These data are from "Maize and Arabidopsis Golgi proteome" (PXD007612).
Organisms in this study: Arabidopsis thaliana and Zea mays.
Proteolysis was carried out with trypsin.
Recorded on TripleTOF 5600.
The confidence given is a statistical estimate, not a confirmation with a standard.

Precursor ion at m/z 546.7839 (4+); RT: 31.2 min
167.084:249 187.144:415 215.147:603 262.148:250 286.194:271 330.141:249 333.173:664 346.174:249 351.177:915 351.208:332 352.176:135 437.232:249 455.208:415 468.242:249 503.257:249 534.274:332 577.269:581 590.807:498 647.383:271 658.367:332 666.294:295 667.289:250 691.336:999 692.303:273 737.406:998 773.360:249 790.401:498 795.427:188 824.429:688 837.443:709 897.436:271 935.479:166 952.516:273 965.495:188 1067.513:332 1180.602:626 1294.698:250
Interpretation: HVNPENVTLLDQSPHQLDK (99%)
Modified residues: none; Theoretical neutral mass: 2183.0971 Da; Matched intensity: 72%; Backbone bonds with an ion: 10 of 18; Precursor neutral mass: 2183.106 Da
Fragment assignments:
167.084 249 b3-H2O++
187.144 415 internal TL-CO
215.147 603 internal TL
262.148 250 y2
286.194 271 ?
330.141 249 ?
333.173 664 b3-H2O
346.174 249 b6++
351.177 915 b3
351.208 332 ?
352.176 135 b3 iso1
437.232 249 b8-H2O++
455.208 415 ?
468.242 249 y8-NH3++
503.257 249 ?
534.274 332 y9++
577.269 581 b5
590.807 498 y10++
647.383 271 ?
658.367 332 ?
666.294 295 ?
667.289 250 ?
691.336 999 b6
692.303 273 ?
737.406 998 y6
773.360 249 b7-NH3
790.401 498 b7
795.427 188 y14-H2O++
824.429 688 y7
837.443 709 ?
897.436 271 ?
935.479 166 y8-NH3
952.516 273 y8
965.495 188 y17-H2O++
1067.513 332 y9
1180.602 626 y10
1294.698 250 ?